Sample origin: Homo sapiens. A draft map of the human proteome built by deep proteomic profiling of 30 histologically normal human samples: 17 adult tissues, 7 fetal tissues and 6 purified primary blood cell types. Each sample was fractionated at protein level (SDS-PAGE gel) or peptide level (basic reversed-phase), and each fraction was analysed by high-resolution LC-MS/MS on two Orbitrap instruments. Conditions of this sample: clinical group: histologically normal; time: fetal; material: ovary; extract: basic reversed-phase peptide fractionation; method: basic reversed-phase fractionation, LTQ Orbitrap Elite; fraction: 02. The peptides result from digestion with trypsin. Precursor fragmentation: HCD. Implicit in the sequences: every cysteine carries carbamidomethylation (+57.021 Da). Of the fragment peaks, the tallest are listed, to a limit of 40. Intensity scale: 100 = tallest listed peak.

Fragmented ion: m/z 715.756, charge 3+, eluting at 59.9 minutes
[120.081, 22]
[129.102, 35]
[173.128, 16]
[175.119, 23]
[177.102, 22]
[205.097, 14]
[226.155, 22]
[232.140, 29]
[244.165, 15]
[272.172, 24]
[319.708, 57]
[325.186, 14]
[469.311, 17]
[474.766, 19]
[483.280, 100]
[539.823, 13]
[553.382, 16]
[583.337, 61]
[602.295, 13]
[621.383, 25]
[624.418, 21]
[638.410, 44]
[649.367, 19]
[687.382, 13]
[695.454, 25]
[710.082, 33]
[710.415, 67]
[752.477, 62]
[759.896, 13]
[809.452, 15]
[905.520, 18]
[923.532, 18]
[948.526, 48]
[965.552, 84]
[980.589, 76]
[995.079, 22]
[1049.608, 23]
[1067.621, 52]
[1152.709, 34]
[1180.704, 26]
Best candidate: RLGLLAAGLDSLPTEPLRPR (0.99)
Monoisotopic mass: 2144.2430 Da | Explained intensity: 75% | Protein: EMILIN-3 (EMILIN3, Q9NT22) | Observed mass: 2144.246 Da
Fragment ions: 175.119 [y1] | 272.172 [y2] | 638.410 [y5] | 319.708 [y5^2] | 965.552 [y8] | 483.280 [y8^2] | 539.823 [y9^2] | 583.337 [y10^2] | 995.079 [y19^2] | 553.382 [b5] | 624.418 [b6] | 695.454 [b7] | 752.477 [b8] | 980.589 [b10] | 1067.621 [b11] | 1180.704 [b12] | 621.383 [y5-NH3] | 948.526 [y8-NH3] | 474.766 [y8-NH3^2] | 1049.608 [b11-H2O] | 1152.709 [a12] | 710.082 [prec-NH3^3] | 710.415 [prec-NH3^3 isotope]